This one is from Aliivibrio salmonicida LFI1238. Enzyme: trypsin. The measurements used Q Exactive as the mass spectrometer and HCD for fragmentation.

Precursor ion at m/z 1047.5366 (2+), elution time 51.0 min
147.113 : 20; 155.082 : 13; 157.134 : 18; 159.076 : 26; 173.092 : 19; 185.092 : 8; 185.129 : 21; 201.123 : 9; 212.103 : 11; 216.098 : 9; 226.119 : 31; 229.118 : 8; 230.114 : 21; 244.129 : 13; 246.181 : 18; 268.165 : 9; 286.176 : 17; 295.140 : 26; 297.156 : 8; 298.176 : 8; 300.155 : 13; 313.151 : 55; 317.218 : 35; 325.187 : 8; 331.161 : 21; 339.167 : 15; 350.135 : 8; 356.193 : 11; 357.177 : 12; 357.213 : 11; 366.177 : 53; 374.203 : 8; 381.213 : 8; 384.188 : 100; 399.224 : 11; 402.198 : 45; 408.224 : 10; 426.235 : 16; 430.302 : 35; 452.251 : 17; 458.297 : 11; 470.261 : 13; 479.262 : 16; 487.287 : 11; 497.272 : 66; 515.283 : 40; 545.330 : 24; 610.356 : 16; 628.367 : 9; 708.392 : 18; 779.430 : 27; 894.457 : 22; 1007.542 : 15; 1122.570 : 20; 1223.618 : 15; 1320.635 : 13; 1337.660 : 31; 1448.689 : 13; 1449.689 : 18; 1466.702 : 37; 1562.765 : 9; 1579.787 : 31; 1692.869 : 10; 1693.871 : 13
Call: SAATALLENTDLDAYDIAVK (almost certain)
Formula: C91H148N22O34 | Calculated mass: 2093.0528 Da | Mass error: +2.8 ppm | Explained intensity: 85% | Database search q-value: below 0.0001 | Source protein: ATP-dependent protease subunit HslV (hslV, B6EMM0) | Species: Aliivibrio salmonicida | Residues whose order the peaks leave open: S1-A2
Fragment assignments: 147.113 -> y1, 155.082 -> int AT-H2O, 157.134 -> int AL-CO, 159.076 -> b2, 173.092 -> int AT, 185.129 -> int AL, 201.123 -> int DL-CO, 212.103 -> b3-H2O, 216.098 -> int NT, 226.119 -> int AAT-H2O, 229.118 -> int DL, 230.114 -> b3, 244.129 -> int AAT, 246.181 -> y2, 268.165 -> int TAL-H2O, 286.176 -> int TAL, 300.155 -> int LDA, 313.151 -> b4-H2O, 317.218 -> y3, 331.161 -> b4, 339.167 -> int LEN-H2O, 350.135 -> int DAY, 357.177 -> int LEN, 357.213 -> int ATAL, 374.203 -> a5, 384.188 -> b5-H2O, 399.224 -> int DIAV, 402.198 -> b5, 430.302 -> y4, 470.261 -> int LLEN, 487.287 -> a6, 497.272 -> b6-H2O, 515.283 -> b6, 545.330 -> y5, 610.356 -> b7-H2O, 628.367 -> b7, 708.392 -> y6, 779.430 -> y7, 894.457 -> y8, 1007.542 -> y9, 1122.570 -> y10, 1223.618 -> y11, 1320.635 -> y12-NH3, 1337.660 -> y12, 1448.689 -> y13-H2O, 1449.689 -> y13-H2O M+1, 1466.702 -> y13, 1562.765 -> y14-NH3, 1579.787 -> y14, 1692.869 -> y15, 1693.871 -> y15 M+1